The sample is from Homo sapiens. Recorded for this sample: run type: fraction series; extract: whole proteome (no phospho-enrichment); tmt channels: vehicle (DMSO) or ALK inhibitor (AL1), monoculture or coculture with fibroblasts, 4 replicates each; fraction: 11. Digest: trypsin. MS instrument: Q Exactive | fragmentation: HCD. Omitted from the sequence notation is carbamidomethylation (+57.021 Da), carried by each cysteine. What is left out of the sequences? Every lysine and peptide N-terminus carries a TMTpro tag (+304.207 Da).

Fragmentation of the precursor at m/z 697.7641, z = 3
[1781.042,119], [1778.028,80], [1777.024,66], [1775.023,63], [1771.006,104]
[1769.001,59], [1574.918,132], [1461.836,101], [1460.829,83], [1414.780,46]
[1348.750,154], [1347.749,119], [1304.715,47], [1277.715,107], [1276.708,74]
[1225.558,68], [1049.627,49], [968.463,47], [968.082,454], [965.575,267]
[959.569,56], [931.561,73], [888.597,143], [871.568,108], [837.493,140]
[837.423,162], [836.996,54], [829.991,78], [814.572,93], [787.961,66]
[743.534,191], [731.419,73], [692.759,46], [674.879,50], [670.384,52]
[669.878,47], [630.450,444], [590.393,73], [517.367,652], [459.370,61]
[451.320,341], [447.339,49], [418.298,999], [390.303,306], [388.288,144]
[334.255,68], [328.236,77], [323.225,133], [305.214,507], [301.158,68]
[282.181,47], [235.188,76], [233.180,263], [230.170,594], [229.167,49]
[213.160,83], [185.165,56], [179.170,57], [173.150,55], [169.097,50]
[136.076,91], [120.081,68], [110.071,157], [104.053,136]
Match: LVILANNCPALRK as its M+1 isotope
Match probability: 90%
Alternative assignments: nothing close
Calculated mass: 2089.2691 Da; Explained intensity: 51%; Neutral mass: 2090.270 Da (M+1 peak)
Annotation:
282.181: int. PAL
305.214: intact tag
390.303: a1
418.298: b1
451.320: y1
517.367: b2
590.393: y2-NH3
630.450: b3
743.534: b4
814.572: b5
836.996: y12 2+
837.493: y12 2+ iso1
871.568: y5-NH3
888.597: y5
1276.708: y8
1277.715: y8 iso1
1347.749: y9
1348.750: y9 iso1
1460.829: y10
1461.836: y10 iso1